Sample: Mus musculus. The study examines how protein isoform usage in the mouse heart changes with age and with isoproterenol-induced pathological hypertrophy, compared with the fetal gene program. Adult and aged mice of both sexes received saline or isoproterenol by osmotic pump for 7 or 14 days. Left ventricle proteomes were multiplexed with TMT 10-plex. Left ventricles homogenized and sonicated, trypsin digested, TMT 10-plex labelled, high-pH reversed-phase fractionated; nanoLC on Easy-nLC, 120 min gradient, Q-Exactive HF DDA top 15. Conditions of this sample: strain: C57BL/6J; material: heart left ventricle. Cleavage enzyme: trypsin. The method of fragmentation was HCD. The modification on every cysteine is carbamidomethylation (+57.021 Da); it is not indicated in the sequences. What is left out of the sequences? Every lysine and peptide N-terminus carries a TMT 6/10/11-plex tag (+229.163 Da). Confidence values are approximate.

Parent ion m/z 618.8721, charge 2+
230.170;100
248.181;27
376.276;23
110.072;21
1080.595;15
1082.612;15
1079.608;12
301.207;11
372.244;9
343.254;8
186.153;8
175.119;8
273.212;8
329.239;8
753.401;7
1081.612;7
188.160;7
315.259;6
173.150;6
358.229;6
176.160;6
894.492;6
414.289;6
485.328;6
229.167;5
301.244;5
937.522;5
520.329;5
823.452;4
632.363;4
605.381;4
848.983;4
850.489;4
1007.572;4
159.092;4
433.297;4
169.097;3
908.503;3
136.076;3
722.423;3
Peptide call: LASMTQK (prob. 95%)
Modifications: only the fixed ones
Elemental formula: C48[13C]8H99N11[15N]2O15S
Monoisotopic mass: 1235.7313 Da
Precursor mass error: -1.4 ppm
Explained intensity: 40%
Taxon: Mus musculus
Neutral mass: 1235.730 Da
Order not fixed by the main ion series: S3-M4, T5-Q6
Marked peaks: {"tag ion": 230.170, "y(1)": 376.276, "b(1)": 343.254, "a(1)": 315.259, "y(6)": 894.492, "b(2)": 414.289, "y(5)": 823.452, "b(4)": 632.363, "y(3)": 605.381}